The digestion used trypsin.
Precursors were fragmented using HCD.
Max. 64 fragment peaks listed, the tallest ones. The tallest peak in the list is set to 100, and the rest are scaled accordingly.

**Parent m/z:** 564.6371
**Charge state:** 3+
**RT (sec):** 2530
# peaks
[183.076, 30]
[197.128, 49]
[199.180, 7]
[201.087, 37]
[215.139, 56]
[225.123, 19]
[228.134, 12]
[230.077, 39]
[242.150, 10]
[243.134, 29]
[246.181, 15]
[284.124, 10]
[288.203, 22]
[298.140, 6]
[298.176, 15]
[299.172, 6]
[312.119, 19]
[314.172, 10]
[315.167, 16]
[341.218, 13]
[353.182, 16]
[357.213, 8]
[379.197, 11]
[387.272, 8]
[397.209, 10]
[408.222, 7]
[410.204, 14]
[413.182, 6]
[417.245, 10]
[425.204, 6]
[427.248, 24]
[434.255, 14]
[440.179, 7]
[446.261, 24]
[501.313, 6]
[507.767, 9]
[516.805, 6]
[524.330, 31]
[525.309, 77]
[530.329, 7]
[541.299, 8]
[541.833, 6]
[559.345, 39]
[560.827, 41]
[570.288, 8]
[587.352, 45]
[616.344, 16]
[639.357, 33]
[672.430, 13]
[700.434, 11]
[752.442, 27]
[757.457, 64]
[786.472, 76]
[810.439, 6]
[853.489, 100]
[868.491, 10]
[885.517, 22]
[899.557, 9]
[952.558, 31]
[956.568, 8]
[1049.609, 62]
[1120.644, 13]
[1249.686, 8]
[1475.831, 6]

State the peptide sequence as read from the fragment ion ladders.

Precursor m/z 564.6371 at 3+ works out to 1690.889 Da neutral mass.

y ladder, starting at 19.018 for water plus a proton, read from the C-terminus:
y2 288.203: +269.185 = possibly L/I + R
y3 387.272: +99.069 = V
y4 524.330: +137.058 = H
y5 639.357: +115.027 = D
y6 752.442: +113.085 = L/I
y7 853.489: +101.047 = T
y8 952.558: +99.069 = V
y9 1049.609: +97.051 = P
y10 1120.644: +71.035 = A
y11 1249.686: +129.042 = E
Beyond the last y ion, up to the whole peptide (MH+): 442.21 = a gap (residues unknown)

The steps fix [442.21]EAPVTLDHV[269.185], where a mass stands for residues that they leave open. Read L as L or I.

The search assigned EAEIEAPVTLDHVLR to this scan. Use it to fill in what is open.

442.21: EAEI, 442.206 by calculation
269.185: LR, 269.185 by calculation
Whole peptide: calculated 1690.889 Da, measured 1690.889.

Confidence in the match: 0.99
Ions assigned:
- y2, 288.203
- y3, 387.272
- y4, 524.330
- y5, 639.357
- y6, 752.442
- y7, 853.489
- y7²⁺, 427.248
- y8, 952.558
- y9, 1049.609
- y9²⁺, 525.309
- y10, 1120.644
- y10²⁺, 560.827
- y11, 1249.686
- b2, 201.087
- y11-H2O²⁺, 616.344
- b2-H2O, 183.076
- b3-H2O, 312.119
- b4-H2O, 425.204
- int(PV), 197.128
- int(TL), 215.139
- int(EAP), 298.140
- int(PVT), 298.176
- int(AEI), 314.172
- int(EAPV), 397.209
Further peaks fit a co-eluting peptide: ELQGLGLEIR, 2+, precursor 564.32. Ions: b2 243.134, y3 417.245, y4 530.329, b5 541.299, y5 587.352, y6 700.434, y7 757.457, y8 885.517